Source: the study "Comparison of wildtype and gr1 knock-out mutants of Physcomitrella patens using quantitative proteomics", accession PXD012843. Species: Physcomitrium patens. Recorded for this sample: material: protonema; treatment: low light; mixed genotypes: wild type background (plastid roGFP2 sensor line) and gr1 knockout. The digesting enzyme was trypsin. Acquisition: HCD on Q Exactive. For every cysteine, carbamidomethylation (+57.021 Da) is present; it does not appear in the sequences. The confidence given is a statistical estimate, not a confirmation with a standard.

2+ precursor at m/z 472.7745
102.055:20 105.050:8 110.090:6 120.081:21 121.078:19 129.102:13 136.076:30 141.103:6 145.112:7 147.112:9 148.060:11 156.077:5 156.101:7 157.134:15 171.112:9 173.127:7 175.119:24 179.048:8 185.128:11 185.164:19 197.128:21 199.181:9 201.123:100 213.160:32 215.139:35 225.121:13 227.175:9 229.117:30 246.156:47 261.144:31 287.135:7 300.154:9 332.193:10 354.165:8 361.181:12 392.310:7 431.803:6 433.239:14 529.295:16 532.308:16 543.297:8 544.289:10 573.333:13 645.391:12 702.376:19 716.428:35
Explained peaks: [(129.102, "y1-H2O"), (147.112, "y1"), (201.123, "a2"), (229.117, "b2"), (287.135, "int. TGQ"), (300.154, "b3"), (332.193, "y3"), (433.239, "y4"), (532.308, "y5"), (645.391, "y6"), (716.428, "y7")]
Assignment: DIALVTGQK (prob. 99%)
PTMs: none; Monoisotopic mass: 943.5338 Da; Error: +0.6 ppm; Bond coverage: 6 of 8; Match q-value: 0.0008; Organism: Physcomitrium patens; Neutral mass: 943.534 Da